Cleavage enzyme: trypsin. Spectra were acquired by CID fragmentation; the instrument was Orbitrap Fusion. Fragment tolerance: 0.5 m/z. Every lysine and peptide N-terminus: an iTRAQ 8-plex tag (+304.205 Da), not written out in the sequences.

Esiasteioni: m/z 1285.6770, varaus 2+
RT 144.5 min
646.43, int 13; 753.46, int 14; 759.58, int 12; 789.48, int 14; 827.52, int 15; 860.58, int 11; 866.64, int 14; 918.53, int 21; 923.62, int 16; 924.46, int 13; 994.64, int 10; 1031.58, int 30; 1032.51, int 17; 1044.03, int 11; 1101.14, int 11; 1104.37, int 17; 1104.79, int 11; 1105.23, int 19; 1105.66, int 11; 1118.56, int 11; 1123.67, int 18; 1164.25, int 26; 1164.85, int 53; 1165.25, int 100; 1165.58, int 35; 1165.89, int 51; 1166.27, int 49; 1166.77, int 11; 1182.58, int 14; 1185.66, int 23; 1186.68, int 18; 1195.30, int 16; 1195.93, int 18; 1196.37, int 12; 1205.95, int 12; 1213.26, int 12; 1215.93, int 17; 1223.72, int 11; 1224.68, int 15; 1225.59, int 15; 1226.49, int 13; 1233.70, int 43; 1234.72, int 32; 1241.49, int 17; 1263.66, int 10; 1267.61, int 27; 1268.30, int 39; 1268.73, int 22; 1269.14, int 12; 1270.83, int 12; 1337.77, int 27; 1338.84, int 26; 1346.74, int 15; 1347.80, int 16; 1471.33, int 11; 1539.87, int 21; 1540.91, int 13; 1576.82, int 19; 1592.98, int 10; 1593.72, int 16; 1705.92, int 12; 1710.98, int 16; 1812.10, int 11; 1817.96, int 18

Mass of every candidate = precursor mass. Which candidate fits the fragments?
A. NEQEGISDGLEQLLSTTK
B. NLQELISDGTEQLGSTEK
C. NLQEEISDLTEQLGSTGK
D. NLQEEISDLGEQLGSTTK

C

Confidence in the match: 99%
Assigned peaks: y5 = 753.46, b4 = 789.48, y6 = 866.64, b5 = 918.53, y7 = 994.64, b6 = 1031.58, b6 13C = 1032.51, b7 = 1118.56, y8 = 1123.67, y9 = 1224.68, b8 = 1233.70, b8 13C = 1234.72, y10 = 1337.77, y10 13C = 1338.84, b9 = 1346.74, b9 13C = 1347.80, y12 = 1539.87, y12 13C = 1540.91, b11 = 1576.82, b13 = 1817.96